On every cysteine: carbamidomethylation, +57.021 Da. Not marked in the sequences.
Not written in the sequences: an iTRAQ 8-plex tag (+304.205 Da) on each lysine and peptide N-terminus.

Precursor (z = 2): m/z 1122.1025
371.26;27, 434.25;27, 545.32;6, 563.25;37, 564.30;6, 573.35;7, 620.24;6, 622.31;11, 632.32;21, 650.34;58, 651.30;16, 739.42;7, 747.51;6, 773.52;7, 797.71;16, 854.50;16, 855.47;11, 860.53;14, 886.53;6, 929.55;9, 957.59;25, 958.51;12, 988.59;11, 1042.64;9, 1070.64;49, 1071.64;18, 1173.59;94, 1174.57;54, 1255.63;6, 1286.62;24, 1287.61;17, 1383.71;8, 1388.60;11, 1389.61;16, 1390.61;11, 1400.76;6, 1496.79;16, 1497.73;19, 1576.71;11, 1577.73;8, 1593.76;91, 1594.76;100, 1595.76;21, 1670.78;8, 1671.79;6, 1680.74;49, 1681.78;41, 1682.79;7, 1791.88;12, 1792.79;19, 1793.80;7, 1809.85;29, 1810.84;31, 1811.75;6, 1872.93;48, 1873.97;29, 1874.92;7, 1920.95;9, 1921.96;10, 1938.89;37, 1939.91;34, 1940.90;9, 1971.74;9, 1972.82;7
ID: EESPPLIGQQSTVSDVPR
Confidence in the match: strong
Lower-ranked matches: n/a
Modified residues: only the fixed ones | Monoisotopic mass: 2242.1748 Da | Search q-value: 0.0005 | From protein: Fibronectin (Fn1, P04937) | Stretches of unproven order: P5-L6, G8-Q9, T12-V13, S14-D15, V16-R18
Assigned peaks:
371.26;27 = y3, 434.25;27 = b1, 545.32;6 = b2-H2O, 563.25;37 = b2, 564.30;6 = b2 13C, 573.35;7 = y5, 620.24;6 = ?, 622.31;11 = a3, 632.32;21 = b3-H2O, 650.34;58 = b3, 651.30;16 = b3 13C, 739.42;7 = ?, 747.51;6 = b4, 773.52;7 = y7, 797.71;16 = y15++, 854.50;16 = ?, 855.47;11 = ?, 860.53;14 = y8, 886.53;6 = ?, 929.55;9 = a6, 957.59;25 = b6, 958.51;12 = b6 13C, 988.59;11 = y9, 1042.64;9 = a7, 1070.64;49 = b7, 1071.64;18 = b7 13C, 1173.59;94 = y11, 1174.57;54 = y11 13C, 1255.63;6 = b9, 1286.62;24 = y12, 1287.61;17 = y12 13C, 1383.71;8 = b10, 1388.60;11 = ?, 1389.61;16 = ?, 1390.61;11 = ?, 1400.76;6 = ?, 1496.79;16 = y14, 1497.73;19 = ?, 1576.71;11 = ?, 1577.73;8 = ?, 1593.76;91 = y15, 1594.76;100 = y15 13C, 1595.76;21 = ?, 1670.78;8 = b13, 1671.79;6 = b13 13C, 1680.74;49 = y16, 1681.78;41 = y16 13C, 1682.79;7 = ?, 1791.88;12 = y17-H2O, 1792.79;19 = ?, 1793.80;7 = ?, 1809.85;29 = y17, 1810.84;31 = y17 13C, 1811.75;6 = ?, 1872.93;48 = b15, 1873.97;29 = b15 13C, 1874.92;7 = ?, 1920.95;9 = ?, 1921.96;10 = ?, 1938.89;37 = ?, 1939.91;34 = ?, 1940.90;9 = ?, 1971.74;9 = ?, 1972.82;7 = ?

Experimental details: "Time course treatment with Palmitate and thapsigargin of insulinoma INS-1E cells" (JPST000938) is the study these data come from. The sample was sourced from Rattus rattus. Recorded for this sample: material: INS-1E insulinoma cells; strain: INS-1E. Peptides were produced with trypsin as the protease. Note that the data were acquired on LTQ Orbitrap Velos with CID fragmentation. Fragments were measured at unit resolution, so match them within 0.5 m/z.